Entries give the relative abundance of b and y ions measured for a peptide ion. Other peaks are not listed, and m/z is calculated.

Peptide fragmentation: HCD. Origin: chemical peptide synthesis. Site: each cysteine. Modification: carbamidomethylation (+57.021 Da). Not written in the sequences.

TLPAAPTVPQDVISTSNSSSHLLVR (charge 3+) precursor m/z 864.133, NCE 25
(215.139,5) [b2]
(383.229,2) [b4]
(454.266,8) [b5]
(644.336,2) [y12++]
(920.482,43) [y17++]
(970.016,3) [y18++]
(1020.540,5) [y19++]
(1069.066,100) [y20++]
(1104.585,16) [y21++]
(1140.103,6) [y22++]
(1188.630,22) [y23++]
(1287.665,3) [y12]
(1839.956,2) [y17]

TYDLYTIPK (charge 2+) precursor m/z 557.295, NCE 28
(147.113,15) [y1]
(244.166,64) [y2]
(265.118,32) [b2]
(357.250,7) [y3]
(380.145,31) [b3]
(425.239,1) [y7++]
(458.297,9) [y4]
(493.229,20) [b4]
(506.771,2) [y8++]
(621.361,24) [y5]
(656.293,2) [b5]
(734.445,23) [y6]
(757.340,2) [b6]
(849.472,100) [y7]
(1012.535,9) [y8]

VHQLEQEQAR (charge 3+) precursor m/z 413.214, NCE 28
(175.119,25) [y1]
(187.611,2) [y3++]
(237.135,53) [b2]
(239.642,1) [b4++]
(246.156,49) [y2]
(304.164,13) [b5++]
(316.162,3) [y5++]
(365.193,100) [b3]
(368.193,3) [b6++]
(374.215,88) [y3]
(432.714,2) [b7++]
(478.277,65) [b4]
(503.257,87) [y4]
(569.784,2) [y9++]
(607.320,45) [b5]
(631.316,44) [y5]
(735.378,13) [b6]
(760.358,2) [y6]
(864.421,3) [b7]

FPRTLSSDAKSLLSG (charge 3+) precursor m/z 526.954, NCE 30
(163.071,100) [y2]
(245.128,2) [b2]
(251.642,2) [b4++]
(276.155,4) [y3]
(308.184,3) [b5++]
(338.205,2) [y7++]
(351.700,6) [b6++]
(395.216,2) [b7++]
(395.719,3) [y8++]
(401.230,4) [b3]
(452.730,9) [b8++]
(488.248,2) [b9++]
(502.277,6) [b4]
(552.296,11) [b10++]
(595.812,21) [b11++]
(604.366,5) [y6]
(615.361,16) [b5]
(652.354,41) [b12++]
(667.867,2) [y13++]
(675.404,7) [y7]
(702.393,14) [b6]
(708.896,21) [b13++]
(716.394,16) [y14++]
(752.412,2) [b14++]
(789.425,5) [b7]
(790.430,10) [y8]
(877.463,3) [y9]
(904.452,19) [b8]
(964.495,2) [y10]
(975.489,19) [b9]
(1103.584,7) [b10]
(1190.616,2) [b11]